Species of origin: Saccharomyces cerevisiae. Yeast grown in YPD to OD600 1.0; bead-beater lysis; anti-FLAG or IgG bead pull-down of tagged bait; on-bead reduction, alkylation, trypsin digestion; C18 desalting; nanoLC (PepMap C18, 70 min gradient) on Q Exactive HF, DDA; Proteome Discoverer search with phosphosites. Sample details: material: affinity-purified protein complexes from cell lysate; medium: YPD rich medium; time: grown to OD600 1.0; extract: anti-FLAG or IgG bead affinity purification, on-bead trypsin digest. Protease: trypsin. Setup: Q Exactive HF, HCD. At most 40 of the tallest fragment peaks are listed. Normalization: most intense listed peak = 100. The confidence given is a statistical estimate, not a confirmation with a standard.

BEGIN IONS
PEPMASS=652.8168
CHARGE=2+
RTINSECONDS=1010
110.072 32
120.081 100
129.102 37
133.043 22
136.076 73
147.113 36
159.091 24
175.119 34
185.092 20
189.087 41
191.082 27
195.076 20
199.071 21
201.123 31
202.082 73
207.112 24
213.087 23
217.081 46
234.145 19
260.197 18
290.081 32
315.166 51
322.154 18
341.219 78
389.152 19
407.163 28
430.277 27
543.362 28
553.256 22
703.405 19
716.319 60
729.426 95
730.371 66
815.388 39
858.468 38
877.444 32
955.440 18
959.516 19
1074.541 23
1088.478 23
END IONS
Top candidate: ETDTEGEIAAIR (high, 99%)
Molecular formula: C53H89N15O23 | Calculated monoisotopic mass: 1303.6256 Da | Precursor error: -5.0 ppm | Backbone bonds with an ion: 7 of 11 | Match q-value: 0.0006 | Residues whose order the peaks leave open: E1-T2, G6-E7, A9-I11
Fragment ions:
mz,ion
175.119,y1
213.087,b2-18
430.277,y4
543.362,y5
729.426,y7
858.468,y8
959.516,y9
1074.541,y10